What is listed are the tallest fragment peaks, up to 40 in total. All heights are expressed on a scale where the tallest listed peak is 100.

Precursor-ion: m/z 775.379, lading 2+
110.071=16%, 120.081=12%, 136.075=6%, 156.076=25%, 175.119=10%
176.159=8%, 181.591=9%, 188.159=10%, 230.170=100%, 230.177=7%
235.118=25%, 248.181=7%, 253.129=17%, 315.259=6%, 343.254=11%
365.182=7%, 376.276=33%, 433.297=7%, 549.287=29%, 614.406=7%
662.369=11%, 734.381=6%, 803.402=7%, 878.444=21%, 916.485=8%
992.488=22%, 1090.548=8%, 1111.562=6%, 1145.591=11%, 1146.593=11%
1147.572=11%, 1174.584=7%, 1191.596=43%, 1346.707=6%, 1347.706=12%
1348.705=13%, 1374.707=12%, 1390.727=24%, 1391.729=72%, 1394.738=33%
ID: (tmt)-FGDLTDNFASPH (very strong, 99%)
Modified residues: a TMT 6/10/11-plex tag on the N-terminus
Chemical formula: C67[13C]4H101N16[15N]O22
Calculated monoisotopic mass: 1548.7412 Da
Explained intensity: 40%
Backbone bonds with an ion: 6 of 11
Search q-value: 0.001
Peak identities:
| m/z | ion |
|---|---|
| 110.071 | Imm-H |
| 120.081 | Imm-F |
| 156.076 | y1 |
| 230.170 | intact tag |
| 235.118 | y2-H2O |
| 253.129 | y2 |
| 549.287 | b3 |
| 662.369 | b4 |
| 878.444 | b6 |
| 992.488 | b7 |

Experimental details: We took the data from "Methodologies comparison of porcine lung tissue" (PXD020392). This one is from Sus scrofa domesticus. Recorded for this sample: material: lung tissue; tmt mix: control and hydrogen sulfide inhalation lung samples; fraction: fraction 4. The digestion used trypsin. Precursors were fragmented using HCD; instrument: Orbitrap Fusion Lumos.